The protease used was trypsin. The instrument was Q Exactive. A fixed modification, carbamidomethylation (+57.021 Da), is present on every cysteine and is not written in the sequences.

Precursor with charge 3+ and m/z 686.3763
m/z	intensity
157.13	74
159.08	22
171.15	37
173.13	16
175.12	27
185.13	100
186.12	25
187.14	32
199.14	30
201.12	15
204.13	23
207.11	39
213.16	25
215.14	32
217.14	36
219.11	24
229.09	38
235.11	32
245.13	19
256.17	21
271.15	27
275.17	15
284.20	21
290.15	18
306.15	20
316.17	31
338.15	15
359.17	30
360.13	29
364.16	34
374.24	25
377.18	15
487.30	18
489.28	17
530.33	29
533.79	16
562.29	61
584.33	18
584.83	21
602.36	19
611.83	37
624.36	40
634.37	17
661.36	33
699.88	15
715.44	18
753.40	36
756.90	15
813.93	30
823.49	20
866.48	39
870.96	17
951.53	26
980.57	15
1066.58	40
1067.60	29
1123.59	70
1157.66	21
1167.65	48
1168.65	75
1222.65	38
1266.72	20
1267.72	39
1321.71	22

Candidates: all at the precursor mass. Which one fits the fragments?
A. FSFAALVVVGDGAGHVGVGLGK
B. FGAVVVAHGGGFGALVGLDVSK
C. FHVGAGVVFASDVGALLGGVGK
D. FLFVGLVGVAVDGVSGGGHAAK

Best fit: A

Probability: 99%
Fragment annotation: 1123.59 y13, 562.29 y13^2, 1066.58 y12, 207.11 a2, 1222.65 y14, 611.83 y14^2, 364.16 b3-H2O, 661.36 y15^2, 235.11 b2, 530.33 y6, 951.53 y11, 186.12 y2-H2O, 374.24 y4, 204.13 y2, 1321.71 y15, 284.20 int. ALV, 256.17 int. AAL, 823.49 y9, 306.15 int. SFA, 290.15 int. FAA, 870.96 b19^2, 533.79 y12^2, 377.18 int. SFAA
Probably co-isolated: LAMLNNMVTSLLEHQAIR [z=3] - 175.12 y1, 185.13 b2, 316.17 b3, 487.30 y4, 624.36 y5, 753.40 y6, 1167.65 y10, 1266.72 y11